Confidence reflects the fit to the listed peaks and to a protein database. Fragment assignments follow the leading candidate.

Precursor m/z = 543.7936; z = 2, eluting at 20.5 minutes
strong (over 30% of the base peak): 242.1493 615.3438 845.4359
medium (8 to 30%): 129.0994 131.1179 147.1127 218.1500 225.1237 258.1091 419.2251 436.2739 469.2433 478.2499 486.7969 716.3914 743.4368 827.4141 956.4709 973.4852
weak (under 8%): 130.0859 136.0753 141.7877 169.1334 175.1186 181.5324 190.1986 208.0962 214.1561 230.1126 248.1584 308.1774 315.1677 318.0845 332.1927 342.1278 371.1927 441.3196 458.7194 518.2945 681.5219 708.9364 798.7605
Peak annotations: 845.44 is y8 | 615.34 is y6 | 242.15 is b2 | 419.23 is y4 | 478.25 is y9-H2O^2 | 716.39 is y7 | 225.12 is b2-NH3 | 956.47 is y9-NH3 | 258.11 is internal QE | 147.11 is y1 | 469.24 is internal PVSNA | 973.49 is y9 | 218.15 is y2 | 332.19 is y3 | 518.29 is y5 | 371.19 is b3 | 308.18 is y6^2 | 315.17 is y3-NH3 | 214.16 is a2 | 230.11 is internal QE-CO | 130.09 is y1-NH3
Peptide call: IQETPVSNAK
Probability correct: 0.99
Calculated monoisotopic mass: 1085.5717 Da | Precursor error: +0.9 ppm | Explained intensity: 70% | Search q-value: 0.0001 | From protein: Signal peptide peptidase (PF3D7_1457000, Q8IKQ9) | Location: 397-406 | Organism: Plasmodium falciparum | Order taken from the database: none

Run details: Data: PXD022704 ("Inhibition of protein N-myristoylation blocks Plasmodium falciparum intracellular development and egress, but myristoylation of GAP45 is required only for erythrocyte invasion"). The sample comes from Plasmodium falciparum 3D7. Peptides were generated by digestion with trypsin. For these measurements the instrument was Q Exactive.